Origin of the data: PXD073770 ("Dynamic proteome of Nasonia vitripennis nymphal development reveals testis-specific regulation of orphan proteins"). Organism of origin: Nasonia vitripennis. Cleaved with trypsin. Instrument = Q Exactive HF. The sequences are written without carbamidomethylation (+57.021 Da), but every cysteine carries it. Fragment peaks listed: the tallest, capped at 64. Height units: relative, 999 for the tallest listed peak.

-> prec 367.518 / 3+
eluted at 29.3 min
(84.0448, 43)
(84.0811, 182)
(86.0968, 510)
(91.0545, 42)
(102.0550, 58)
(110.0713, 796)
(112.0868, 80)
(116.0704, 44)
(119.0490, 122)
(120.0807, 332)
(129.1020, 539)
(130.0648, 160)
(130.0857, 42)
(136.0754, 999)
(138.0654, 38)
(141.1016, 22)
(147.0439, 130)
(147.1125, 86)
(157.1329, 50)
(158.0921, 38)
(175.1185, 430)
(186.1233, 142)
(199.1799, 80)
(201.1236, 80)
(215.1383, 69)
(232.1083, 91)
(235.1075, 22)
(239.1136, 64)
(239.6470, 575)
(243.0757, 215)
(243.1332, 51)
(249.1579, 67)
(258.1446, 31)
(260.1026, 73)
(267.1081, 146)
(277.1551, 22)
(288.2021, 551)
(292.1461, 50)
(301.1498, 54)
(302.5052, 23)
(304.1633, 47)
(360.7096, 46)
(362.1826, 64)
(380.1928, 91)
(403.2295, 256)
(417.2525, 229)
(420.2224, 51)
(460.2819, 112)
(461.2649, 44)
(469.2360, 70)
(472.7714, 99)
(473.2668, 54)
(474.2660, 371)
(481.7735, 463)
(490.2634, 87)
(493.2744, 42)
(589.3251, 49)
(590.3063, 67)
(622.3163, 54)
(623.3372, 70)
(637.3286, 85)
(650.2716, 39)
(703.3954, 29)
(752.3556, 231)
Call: YGKDFSDIR (0.99)
PTMs: none
Formula: C49H73N13O16
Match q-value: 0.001
Interpreted peaks:
175.1185: y1+
288.2021: y2+
403.2295: y3+
490.2634: y4+
637.3286: y5+
752.3556: y6+
469.2360: y8++
158.0921: y1-NH3+
301.1498: int(GKD)
84.0811: imm. K-NH3
86.0968: imm. L/I
112.0868: imm. R-NH3
120.0807: imm. F
136.0754: imm. Y